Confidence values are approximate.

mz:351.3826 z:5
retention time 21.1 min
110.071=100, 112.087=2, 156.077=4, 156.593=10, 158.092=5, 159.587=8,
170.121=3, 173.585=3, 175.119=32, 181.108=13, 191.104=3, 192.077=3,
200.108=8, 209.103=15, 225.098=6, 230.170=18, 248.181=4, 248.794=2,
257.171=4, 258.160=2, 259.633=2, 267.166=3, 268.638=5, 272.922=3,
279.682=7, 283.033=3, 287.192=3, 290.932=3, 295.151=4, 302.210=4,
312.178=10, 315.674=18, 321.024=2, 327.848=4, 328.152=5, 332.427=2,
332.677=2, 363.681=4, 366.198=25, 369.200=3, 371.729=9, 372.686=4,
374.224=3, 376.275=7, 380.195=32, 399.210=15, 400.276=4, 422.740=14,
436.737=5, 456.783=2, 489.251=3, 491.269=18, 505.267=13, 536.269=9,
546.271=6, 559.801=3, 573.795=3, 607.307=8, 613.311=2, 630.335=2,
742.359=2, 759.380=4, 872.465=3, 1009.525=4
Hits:
* (tmt)-ERDELHHAHSHR (prob. 99%)
Chemical formula: C70[13C]4H114N27[15N]O22
Calculated mass: 1751.8767 Da
Matched intensity: 68%
Backbone bonds with an ion: 10 of 11
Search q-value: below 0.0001
Protein match: Histidine-rich calcium-binding protein (Hrc, Q9WVE4)
Location: 203-214
Peak annotations:
- immonium H, 110.071
- immonium R-NH3, 112.087
- y2++, 156.593
- y1-NH3, 158.092
- y1, 175.119
- int(HA-CO), 181.108
- y3-H2O++, 191.104
- y3++, 200.108
- int(HA), 209.103
- int(HS), 225.098
- cleaved tag, 230.170
- y6+++, 248.794
- b2++, 258.160
- y4-H2O++, 259.633
- y4++, 268.638
- y2-NH3, 295.151
- y2, 312.178
- b3++, 315.674
- y6-H2O++, 363.681
- y6++, 372.686
- b4++, 380.195
- y3, 399.210
- b5++, 436.737
- b6++, 505.267
- y4, 536.269
- b7++, 573.795
- y5, 607.307
- b3-NH3, 613.311
- b3, 630.335
- b4-NH3, 742.359
- b4, 759.380
- b5, 872.465
- b6, 1009.525

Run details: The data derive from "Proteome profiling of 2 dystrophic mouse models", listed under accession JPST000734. The origin of the sample is Mus musculus. Sample details: strain: C57BL/6 background; material: tibialis anterior muscle; health: mixed: healthy and Duchenne muscular dystrophy models; time: 16 weeks of age; multiplexed genotypes: wild type, mdx, mdx52 (3 mice each). Peptides were generated by digestion with trypsin. Spectra from Q Exactive, fragmentation method HCD.